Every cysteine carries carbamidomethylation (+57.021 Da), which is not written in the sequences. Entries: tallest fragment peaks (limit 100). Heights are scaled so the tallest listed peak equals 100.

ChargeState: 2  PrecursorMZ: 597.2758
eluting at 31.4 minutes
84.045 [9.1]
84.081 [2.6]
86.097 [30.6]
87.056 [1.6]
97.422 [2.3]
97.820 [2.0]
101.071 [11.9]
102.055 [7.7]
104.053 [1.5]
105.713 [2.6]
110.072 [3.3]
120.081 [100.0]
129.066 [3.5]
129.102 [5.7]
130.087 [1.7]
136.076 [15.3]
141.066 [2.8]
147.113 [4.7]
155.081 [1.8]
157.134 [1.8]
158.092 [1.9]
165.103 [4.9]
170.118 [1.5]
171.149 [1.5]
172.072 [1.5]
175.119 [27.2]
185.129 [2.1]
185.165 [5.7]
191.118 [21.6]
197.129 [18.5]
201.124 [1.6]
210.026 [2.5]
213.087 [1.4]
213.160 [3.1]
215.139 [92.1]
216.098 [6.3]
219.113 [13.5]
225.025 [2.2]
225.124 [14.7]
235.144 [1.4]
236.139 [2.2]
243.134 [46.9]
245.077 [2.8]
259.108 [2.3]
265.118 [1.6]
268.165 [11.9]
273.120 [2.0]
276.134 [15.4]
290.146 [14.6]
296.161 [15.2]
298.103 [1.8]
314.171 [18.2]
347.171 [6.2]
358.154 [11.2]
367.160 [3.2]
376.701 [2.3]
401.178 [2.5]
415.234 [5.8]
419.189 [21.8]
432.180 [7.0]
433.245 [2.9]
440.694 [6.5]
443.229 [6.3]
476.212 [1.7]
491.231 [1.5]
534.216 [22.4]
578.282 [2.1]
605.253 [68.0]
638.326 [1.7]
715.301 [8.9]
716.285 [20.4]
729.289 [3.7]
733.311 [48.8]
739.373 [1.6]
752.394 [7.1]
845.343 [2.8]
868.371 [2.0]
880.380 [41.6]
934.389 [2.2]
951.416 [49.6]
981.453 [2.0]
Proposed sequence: EIAFQADEDR, 99%
Mods: none
Molecular formula: C50H76N14O20
Calculated mass: 1192.5360 Da
Residues whose order the peaks leave open: E1-I2
Ions assigned:
- immonium E-H2O, 84.045
- immonium L/I, 86.097
- immonium Q, 101.071
- a1, 102.055
- immonium F, 120.081
- int. IA-CO, 157.134
- y1-NH3, 158.092
- y1, 175.119
- int. IA, 185.129
- int. AF-CO, 191.118
- a2, 215.139
- int. AF, 219.113
- b2-H2O, 225.124
- b2, 243.134
- int. DE, 245.077
- y2-NH3, 273.120
- int. FQ, 276.134
- y2, 290.146
- b3-H2O, 296.161
- b3, 314.171
- int. AFQ, 347.171
- y6-H2O++, 358.154
- y6++, 367.160
- y3-H2O, 401.178
- y3, 419.189
- y7-NH3++, 432.180
- y7++, 440.694
- b4-H2O, 443.229
- y8++, 476.212
- y4, 534.216
- y5, 605.253
- y6-H2O, 715.301
- y6-NH3, 716.285
- y6, 733.311
- y7, 880.380
- y8-NH3, 934.389
- y8, 951.416

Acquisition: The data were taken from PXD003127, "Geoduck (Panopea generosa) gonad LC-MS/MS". Proteomic study of Pacific geoduck clam gonads from males and females sampled at early, middle and late reproductive stages to find protein biomarkers of the reproductive cycle. Each sample was analysed in technical triplicate. Recorded for this sample: organism: Panopea generosa; material: gonad. Proteins were cut into peptides with trypsin. Mass spectrometer: Q Exactive. Fragmentation method: HCD.